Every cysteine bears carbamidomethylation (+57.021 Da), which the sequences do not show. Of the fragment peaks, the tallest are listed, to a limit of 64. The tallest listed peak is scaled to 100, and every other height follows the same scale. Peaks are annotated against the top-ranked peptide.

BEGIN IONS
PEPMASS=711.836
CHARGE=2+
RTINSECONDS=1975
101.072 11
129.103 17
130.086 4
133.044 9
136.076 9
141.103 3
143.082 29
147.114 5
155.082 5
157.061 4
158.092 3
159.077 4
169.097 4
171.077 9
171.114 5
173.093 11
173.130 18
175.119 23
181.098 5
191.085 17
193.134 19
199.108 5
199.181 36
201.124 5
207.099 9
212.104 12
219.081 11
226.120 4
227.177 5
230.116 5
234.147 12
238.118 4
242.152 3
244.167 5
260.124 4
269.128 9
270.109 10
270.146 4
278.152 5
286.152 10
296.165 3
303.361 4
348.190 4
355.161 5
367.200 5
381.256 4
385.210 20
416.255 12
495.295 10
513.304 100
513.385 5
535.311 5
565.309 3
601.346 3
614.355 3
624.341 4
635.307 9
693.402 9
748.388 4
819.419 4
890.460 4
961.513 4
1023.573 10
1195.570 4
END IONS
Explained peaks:
| m/z | ion |
|---|---|
| 129.10 | y1-H2O |
| 130.09 | y1-NH3 |
| 147.11 | y1 |
| 191.09 | a2 |
| 219.08 | b2 |
| 234.15 | y2 |
| 348.19 | y3 |
| 635.31 | y6 |
| 748.39 | y7 |
| 819.42 | y8 |
| 890.46 | y9 |
| 961.51 | y10 |
Call: SMGDAAAALGTENSK (90%)
Modified residues: none
Theoretical neutral mass: 1421.6457 Da
Intensity explained: 16%
Bonds covered: 9 of 14
Source protein: Tight junction protein 2 (TJP2, A0ABI7ZKL8)
Residues: 557-571
Observed mass: 1421.657 Da
Order not shown by the fragments: S1-M2, G3-A5, G10-E12

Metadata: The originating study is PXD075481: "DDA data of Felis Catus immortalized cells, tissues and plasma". The origin of the sample is Felis catus. Experimental condition: material: brain tissue; health: healthy. For digestion, trypsin was used. These are HCD spectra acquired on Q Exactive HF.